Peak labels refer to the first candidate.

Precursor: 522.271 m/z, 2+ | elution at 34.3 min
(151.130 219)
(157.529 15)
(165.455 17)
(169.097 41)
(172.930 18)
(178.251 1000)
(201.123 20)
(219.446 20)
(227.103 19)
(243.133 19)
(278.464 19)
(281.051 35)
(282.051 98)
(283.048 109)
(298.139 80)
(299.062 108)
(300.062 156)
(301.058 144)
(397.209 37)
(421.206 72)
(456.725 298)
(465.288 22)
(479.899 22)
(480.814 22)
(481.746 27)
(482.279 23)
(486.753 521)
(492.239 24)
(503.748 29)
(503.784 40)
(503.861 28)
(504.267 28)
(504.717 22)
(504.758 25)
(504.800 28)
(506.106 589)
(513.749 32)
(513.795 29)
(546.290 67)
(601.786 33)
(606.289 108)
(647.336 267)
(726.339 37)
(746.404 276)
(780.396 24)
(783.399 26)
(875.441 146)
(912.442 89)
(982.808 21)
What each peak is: 546.290 = y4; 647.336 = y5; 746.404 = y6; 875.441 = y7; 486.753 = y8^2+; 169.097 = b2; 298.139 = b3; 397.209 = b4; 783.399 = b7; 912.442 = b8; 456.725 = b8^2+; 243.133 = y2-H2O
Rank 1: APEVTREEL 99%
Modified residues: none
Formula: C44H74N12O17
Monoisotopic mass: 1042.5295 Da
Bond coverage: 7 of 8
Protein match: Integrator complex subunit 2 (INTS2, Q9H0H0)
Species: Homo sapiens
Observed mass: 1042.527 Da
Order taken from the database: R6-E7

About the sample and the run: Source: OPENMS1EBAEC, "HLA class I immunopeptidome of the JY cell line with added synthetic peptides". The sample originates from Homo sapiens. Enzyme field: none; sample not digested. Fragmentation by CID.